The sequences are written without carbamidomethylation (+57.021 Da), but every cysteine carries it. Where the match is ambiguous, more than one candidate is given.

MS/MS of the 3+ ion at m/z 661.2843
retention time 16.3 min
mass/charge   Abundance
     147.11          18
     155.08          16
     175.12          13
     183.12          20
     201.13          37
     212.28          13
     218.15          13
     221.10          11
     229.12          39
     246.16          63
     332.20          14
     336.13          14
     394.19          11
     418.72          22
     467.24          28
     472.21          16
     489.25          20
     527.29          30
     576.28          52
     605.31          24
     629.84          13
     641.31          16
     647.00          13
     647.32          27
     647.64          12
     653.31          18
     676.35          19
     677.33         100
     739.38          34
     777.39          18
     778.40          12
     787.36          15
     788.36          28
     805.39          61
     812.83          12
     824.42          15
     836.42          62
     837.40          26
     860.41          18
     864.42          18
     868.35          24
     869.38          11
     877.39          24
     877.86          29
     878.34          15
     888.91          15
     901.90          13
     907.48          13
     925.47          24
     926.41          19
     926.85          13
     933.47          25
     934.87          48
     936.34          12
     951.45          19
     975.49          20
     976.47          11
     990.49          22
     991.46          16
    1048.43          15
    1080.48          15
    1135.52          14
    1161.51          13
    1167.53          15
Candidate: LDECCHSESSTACLNAK
Confidence: 99%
Mods: only the fixed ones
Formula: C76H124N24O32S3
Explained intensity: 23%
Neutral mass: 1980.831 Da
Peptide ends: one end was not made by the enzyme
Stretches of unproven order: C4-H6, C13-L14
Peaks accounted for: 147.11 is y1 | 218.15 is y2 | 332.20 is y3 | 605.31 is y5 | 676.35 is y6 | 777.39 is y7 | 864.42 is y8 | 951.45 is y9 | 1080.48 is y10 | 1167.53 is y11 | 812.83 is y14^2 | 934.87 is y16^2 | 229.12 is b2 | 868.35 is y15-H2O^2 | 201.13 is a2

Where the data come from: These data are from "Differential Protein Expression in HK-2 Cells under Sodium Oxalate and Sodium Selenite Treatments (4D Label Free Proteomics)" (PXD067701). This sample is of Homo sapiens origin. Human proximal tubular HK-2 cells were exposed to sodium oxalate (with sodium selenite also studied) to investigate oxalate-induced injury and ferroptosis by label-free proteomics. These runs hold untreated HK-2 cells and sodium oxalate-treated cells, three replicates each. The sample: strain: HK-2; material: cells; treatment: sodium oxalate. Digestion enzyme: trypsin. Measured on Q Exactive (HCD).